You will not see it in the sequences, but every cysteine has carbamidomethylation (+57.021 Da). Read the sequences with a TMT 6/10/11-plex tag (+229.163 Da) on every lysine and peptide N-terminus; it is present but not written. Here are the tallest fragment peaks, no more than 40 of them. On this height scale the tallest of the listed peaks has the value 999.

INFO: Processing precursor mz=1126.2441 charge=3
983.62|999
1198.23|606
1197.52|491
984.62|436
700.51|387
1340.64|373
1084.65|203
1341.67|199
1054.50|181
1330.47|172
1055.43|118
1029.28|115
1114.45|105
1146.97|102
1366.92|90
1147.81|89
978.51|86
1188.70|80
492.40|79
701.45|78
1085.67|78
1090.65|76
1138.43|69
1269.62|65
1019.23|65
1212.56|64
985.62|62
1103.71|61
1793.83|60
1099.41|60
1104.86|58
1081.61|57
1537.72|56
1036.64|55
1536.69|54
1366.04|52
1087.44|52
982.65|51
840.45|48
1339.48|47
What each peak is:
492.40	y7++
700.51	y4
701.45	y4 M+1
978.51	b6
983.62	y7
984.62	y7 M+1
1019.23	y18++
1054.50	y19++
1081.61	b19-H2O++
1084.65	y8
1085.67	y8 M+1
1090.65	b19++
1146.97	b20++
1188.70	b21-H2O++
1197.52	b21++
1212.56	b8
1269.62	b9
1330.47	b24-H2O++
1340.64	b10
1341.67	b10 M+1
1536.69	b12
1537.72	b12 M+1
1793.83	b15
Call: VEFDEEFSGAPVEGAGEEALTPSVPINK
Confidence in the match: probable, 90%
Mods: only the fixed ones
Monoisotopic mass: 3375.7128 Da
Intensity explained: 72%
Protein match: DNA topoisomerase 2-beta (TOP2B, Q02880)
Location: 1272-1299
Species: Homo sapiens
Residues the ladder does not order: V1-E6, F7-S8, P11-V12, E13-A15, G16-A19, P22-V24, P25-K28

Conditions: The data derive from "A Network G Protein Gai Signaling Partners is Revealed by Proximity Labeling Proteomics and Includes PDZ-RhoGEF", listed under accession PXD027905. The sample was obtained from Homo sapiens. Peptides were produced with trypsin as the protease. Data were collected with CID fragmentation on Orbitrap Fusion. Expect fragment mass errors of up to 0.5 m/z.